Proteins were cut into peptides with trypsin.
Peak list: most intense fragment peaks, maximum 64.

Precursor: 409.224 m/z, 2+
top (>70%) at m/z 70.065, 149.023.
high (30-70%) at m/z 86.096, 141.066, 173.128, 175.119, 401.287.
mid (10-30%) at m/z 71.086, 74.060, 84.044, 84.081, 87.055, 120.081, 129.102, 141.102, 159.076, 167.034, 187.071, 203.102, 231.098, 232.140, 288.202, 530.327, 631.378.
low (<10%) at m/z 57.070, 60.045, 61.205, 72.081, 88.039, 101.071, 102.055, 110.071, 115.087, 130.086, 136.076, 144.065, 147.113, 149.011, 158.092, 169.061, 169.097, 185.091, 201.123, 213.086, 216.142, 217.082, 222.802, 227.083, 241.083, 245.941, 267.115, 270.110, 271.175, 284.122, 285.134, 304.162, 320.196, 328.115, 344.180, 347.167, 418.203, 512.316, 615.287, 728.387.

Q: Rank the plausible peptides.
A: ADTEILR
Chance of being right: 95%
Close rivals: none close

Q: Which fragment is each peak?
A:
| m/z | ion |
|---|---|
| 74.06 | imm(T) |
| 84.04 | imm(E-H2O) |
| 86.10 | imm(L/I) |
| 88.04 | imm(D) |
| 102.06 | imm(E) |
| 158.09 | y1-NH3 |
| 159.08 | a2 |
| 169.06 | b2-H2O |
| 175.12 | y1 |
| 187.07 | b2 |
| 270.11 | b3-H2O |
| 271.18 | y2-NH3 |
| 288.20 | y2 |
| 344.18 | int. TEI |
| 401.29 | y3 |
| 512.32 | y4-H2O |
| 530.33 | y4 |
| 631.38 | y5 |
| 728.39 | y6-H2O |

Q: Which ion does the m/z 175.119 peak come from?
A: At m/z 175.119: y1, corresponding to the last residue (R), charge 1+.

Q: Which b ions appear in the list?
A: b2.